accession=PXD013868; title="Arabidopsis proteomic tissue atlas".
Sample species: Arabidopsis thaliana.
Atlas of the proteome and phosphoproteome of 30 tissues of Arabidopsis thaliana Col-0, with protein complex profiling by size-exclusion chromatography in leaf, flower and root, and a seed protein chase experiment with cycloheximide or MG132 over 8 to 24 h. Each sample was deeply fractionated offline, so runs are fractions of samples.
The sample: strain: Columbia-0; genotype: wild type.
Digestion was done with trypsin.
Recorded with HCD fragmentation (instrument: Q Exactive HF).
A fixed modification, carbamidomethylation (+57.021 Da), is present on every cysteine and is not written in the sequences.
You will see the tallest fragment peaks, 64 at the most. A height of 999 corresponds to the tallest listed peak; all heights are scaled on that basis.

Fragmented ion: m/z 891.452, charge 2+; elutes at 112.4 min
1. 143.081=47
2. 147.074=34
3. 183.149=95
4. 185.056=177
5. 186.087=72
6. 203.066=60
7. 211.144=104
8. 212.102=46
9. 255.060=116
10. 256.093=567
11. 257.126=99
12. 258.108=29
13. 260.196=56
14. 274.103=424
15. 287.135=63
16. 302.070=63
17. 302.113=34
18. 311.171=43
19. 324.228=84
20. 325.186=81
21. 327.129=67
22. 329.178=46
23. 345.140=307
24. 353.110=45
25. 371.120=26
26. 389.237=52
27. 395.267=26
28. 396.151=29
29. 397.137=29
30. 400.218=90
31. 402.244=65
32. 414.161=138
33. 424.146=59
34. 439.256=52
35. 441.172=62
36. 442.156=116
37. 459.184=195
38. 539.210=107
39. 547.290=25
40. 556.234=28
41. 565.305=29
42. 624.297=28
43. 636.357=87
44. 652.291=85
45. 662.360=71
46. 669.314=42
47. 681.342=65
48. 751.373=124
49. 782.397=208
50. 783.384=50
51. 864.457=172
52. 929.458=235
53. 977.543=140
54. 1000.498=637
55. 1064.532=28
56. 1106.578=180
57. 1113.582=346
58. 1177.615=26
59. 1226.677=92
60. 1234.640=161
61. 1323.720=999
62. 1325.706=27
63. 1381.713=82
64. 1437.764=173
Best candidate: DSAANPLIAFTYEELK (prob. 0.99)
Mods: none | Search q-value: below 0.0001 | Residues whose order the peaks leave open: D1-S2, Y12-E13, L15-K16
Peak labels: 143.081 [int AA], 183.149 [int PL-CO], 185.056 [b2-H2O], 186.087 [int AN], 203.066 [b2], 211.144 [int PL], 212.102 [int NP], 256.093 [b3-H2O], 257.126 [int AAN], 260.196 [y2], 274.103 [b3], 324.228 [int PLI], 325.186 [int NPL], 327.129 [b4-H2O], 345.140 [b4], 389.237 [y3], 395.267 [int PLIA], 441.172 [b5-H2O], 442.156 [b5-NH3], 459.184 [b5], 539.210 [b6-NH3], 556.234 [b6], 652.291 [b7-NH3], 662.360 [y11^2], 669.314 [b7], 681.342 [y5], 782.397 [b8], 929.458 [y7], 1000.498 [b10], 1113.582 [y9], 1226.677 [y10], 1323.720 [y11], 1437.764 [y12]